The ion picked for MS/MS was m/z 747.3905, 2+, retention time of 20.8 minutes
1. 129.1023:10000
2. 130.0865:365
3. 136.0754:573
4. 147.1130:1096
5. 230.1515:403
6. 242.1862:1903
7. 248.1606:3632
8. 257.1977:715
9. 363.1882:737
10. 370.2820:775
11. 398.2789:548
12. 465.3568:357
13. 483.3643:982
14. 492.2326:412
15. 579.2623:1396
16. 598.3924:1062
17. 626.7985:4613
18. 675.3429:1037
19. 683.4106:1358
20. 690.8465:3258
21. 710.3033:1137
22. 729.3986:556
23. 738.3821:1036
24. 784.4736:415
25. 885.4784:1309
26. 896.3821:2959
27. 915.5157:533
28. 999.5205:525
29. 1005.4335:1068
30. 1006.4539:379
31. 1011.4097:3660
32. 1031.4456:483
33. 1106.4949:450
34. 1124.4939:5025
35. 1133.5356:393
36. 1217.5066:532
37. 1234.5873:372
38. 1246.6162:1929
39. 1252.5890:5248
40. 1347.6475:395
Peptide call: IKKLDWMSEDTK
Probability: 99%
Mods: none | Calculated monoisotopic mass: 1492.7596 Da | Error: +4.6 ppm | Matched intensity: 85% | Bond coverage: 11 of 11 | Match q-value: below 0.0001 | Protein: Endothelin-converting enzyme 1 (Celly_1578, F0RA58) | Location: 408-419 | Organism: Cellulophaga lytica | Precursor neutral mass: 1492.766 Da | Residues whose order the peaks leave open: none
Peaks accounted for:
y1-H2O: 129.1023
y1-NH3: 130.0865
y1: 147.1130
y2-H2O: 230.1515
b2: 242.1862
y2: 248.1606
internal KK: 257.1977
y3: 363.1882
b3: 370.2820
b4-H2O: 465.3568
b4: 483.3643
y4: 492.2326
y5: 579.2623
b5: 598.3924
y10^2: 626.7985
y11^2: 690.8465
y6: 710.3033
precursor-H2O^2: 738.3821
b6: 784.4736
y7: 896.3821
b7: 915.5157
y8: 1011.4097
y9: 1124.4939
y10-H2O: 1234.5873
b10: 1246.6162
y10: 1252.5890

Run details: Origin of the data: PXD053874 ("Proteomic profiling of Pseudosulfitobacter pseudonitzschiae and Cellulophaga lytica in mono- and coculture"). Species listed for the study: Cellulophaga lytica and Pseudosulfitobacter pseudonitzschiae. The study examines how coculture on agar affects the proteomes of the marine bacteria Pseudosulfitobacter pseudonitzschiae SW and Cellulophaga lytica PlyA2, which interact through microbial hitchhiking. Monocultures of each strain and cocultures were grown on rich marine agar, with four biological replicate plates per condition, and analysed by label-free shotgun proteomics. Recorded for this sample: material: cells from agar colonies; medium: RMAR agar (1.2% agar). The digestion used trypsin. The instrument was Orbitrap Exploris 480, and the fragmentation method was HCD.